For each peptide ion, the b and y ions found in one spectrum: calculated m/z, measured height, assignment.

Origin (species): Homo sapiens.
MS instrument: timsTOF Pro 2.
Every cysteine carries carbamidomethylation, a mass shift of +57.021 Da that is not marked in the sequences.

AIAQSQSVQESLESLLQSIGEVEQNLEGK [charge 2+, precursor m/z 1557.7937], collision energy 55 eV
599.315 [32] (b6)
817.405 [71] (y7)
913.474 [13] (b9)
916.473 [42] (y8)
1042.516 [73] (b10)
1102.537 [59] (y10)
1129.548 [37] (b11)
1302.654 [33] (y12)
1371.675 [49] (b13)
1430.712 [100] (y13)
1684.875 [13] (b16)

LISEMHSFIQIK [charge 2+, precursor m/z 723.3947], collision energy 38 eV
227.175 [10] (b2)
260.197 [30] (y2)
314.207 [22] (b3)
388.255 [54] (y3)
443.250 [77] (b4)
501.340 [45] (y4)
574.291 [50] (b5)
648.408 [76] (y5)
711.349 [62] (b6)
735.440 [96] (y6)
798.381 [18] (b7)
872.499 [100] (y7)
945.450 [95] (b8)
1003.539 [81] (y8)
1058.534 [87] (b9)
1132.582 [57] (y9)
1186.593 [47] (b10)
1219.614 [93] (y10)
1299.677 [46] (b11)
1332.698 [29] (y11)

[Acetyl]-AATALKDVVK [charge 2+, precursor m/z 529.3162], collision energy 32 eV
345.250 [64] (y3)
460.277 [95] (y4)
470.261 [41] (b5)
588.372 [17] (y5)
701.456 [100] (y6)
772.493 [39] (y7)
873.540 [39] (y8)

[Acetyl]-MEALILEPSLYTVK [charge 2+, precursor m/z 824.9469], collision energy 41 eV
303.101 [71] (b2)
347.229 [13] (y3)
374.138 [100] (b3)
487.222 [60] (b4)
510.292 [20] (y4)
600.306 [48] (b5)
623.376 [10] (y5)
713.390 [14] (b6)
807.461 [36] (y7)
936.504 [13] (y8)
1049.588 [26] (y9)
1162.672 [12] (y10)
1275.756 [11] (y11)

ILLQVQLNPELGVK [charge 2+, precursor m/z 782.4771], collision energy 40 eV
227.175 [27] (b2)
303.203 [27] (y3)
340.259 [84] (b3)
416.287 [37] (y4)
468.318 [46] (b4)
567.386 [31] (b5)
642.382 [91] (y6)
695.445 [100] (b6)
756.425 [67] (y7)
808.529 [10] (b7)
869.509 [73] (y8)
922.572 [23] (b8)
997.568 [39] (y9)
1096.636 [91] (y10)
1224.695 [42] (y11)
1337.779 [10] (y12)
1450.863 [64] (y13)

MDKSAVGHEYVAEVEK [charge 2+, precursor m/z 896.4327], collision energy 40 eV
375.170 [39] (b3)
375.224 [38] (y3)
462.202 [17] (b4)
504.266 [76] (y4)
533.239 [77] (b5)
575.304 [20] (y5)
632.307 [100] (b6)
674.372 [17] (y6)
837.435 [50] (y7)
966.478 [79] (y8)
1118.494 [35] (b10)
1160.558 [41] (y10)
1259.627 [92] (y11)
1330.664 [47] (y12)
1417.642 [38] (b13)
1417.696 [36] (y13)

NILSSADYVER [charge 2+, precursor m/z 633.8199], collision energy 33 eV
228.134 [77] (b2)
403.230 [27] (y3)
566.293 [24] (y4)
586.320 [10] (b6)
681.320 [85] (y5)
752.357 [10] (y6)
839.389 [42] (y7)
926.421 [100] (y8)
1039.505 [49] (y9)